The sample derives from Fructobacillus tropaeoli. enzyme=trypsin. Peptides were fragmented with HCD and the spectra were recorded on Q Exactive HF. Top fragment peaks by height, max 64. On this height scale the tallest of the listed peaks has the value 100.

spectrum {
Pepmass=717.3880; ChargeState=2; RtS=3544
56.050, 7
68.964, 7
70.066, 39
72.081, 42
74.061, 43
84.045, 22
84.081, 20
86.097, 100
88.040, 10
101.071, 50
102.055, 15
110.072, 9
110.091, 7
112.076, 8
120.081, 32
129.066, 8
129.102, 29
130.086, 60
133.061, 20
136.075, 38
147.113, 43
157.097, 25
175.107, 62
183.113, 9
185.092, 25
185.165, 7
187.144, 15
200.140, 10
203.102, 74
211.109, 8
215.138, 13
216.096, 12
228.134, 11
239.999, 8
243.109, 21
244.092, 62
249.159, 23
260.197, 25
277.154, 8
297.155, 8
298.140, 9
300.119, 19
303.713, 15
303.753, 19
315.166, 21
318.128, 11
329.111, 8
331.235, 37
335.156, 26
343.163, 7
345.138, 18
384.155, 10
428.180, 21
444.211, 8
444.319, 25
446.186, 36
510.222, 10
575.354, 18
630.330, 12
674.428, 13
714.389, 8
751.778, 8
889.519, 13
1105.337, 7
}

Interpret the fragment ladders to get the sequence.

For the precursor at m/z 717.3880 in charge state 2+, the neutral mass is 1432.761 Da.

y series, C-terminal end first, starting from the mass of water plus a proton (19.018):
y1 147.113: +128.095 = K
y2 260.197: +113.084 = L/I
y3 331.235: +71.038 = A
y4 444.319: +113.084 = L/I
y5 575.354: +131.035 = M
y6 674.428: +99.074 = V
y8 889.519: +215.091 = a gap that could be N + T, or Q + S
Interval from the last y ion to the full peptide (MH+): 544.25 = unidentified residues

b-ion series, N-terminus onward, starting at 1.007 (a proton):
b2 203.102: +202.095 = a gap that could be A + M, or C + V, or T + T
b3 318.128: +115.026 = D
b4 446.186: +128.058 = Q

From b 446.186, y 889.519 and the neutral mass: 99.07 = V

Result: [202.095 Da]DQV[215.091 Da]VMLALK, incomplete where a mass is shown. I and L are not distinguished.

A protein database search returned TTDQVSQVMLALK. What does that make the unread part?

TT weighs 202.095, for the gap of 202.095.
SQ weighs 215.091, for the gap of 215.091.
The whole peptide comes to 1432.760 Da, against 1432.761 measured.

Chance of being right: 0.99
Peak annotations: 147.113 y1; 260.197 y2; 331.235 y3; 444.319 y4; 575.354 y5; 674.428 y6; 889.519 y8; 203.102 b2; 318.128 b3; 446.186 b4; 129.102 y1-H2O; 130.086 y1-NH3; 185.092 b2-H2O; 300.119 b3-H2O; 428.180 b4-H2O; 74.061 a1; 175.107 a2; 200.140 internal QV-CO; 216.096 internal SQ; 228.134 internal QV; 244.092 internal DQ; 297.155 internal QVS-H2O; 315.166 internal QVS; 343.163 internal DQV; 345.138 internal TDQ; 444.211 internal TDQV; 72.081 imm. V; 84.045 imm. Q-NH3; 84.081 imm. K-NH3; 86.097 imm. L/I; 88.040 imm. D; 101.071 imm. Q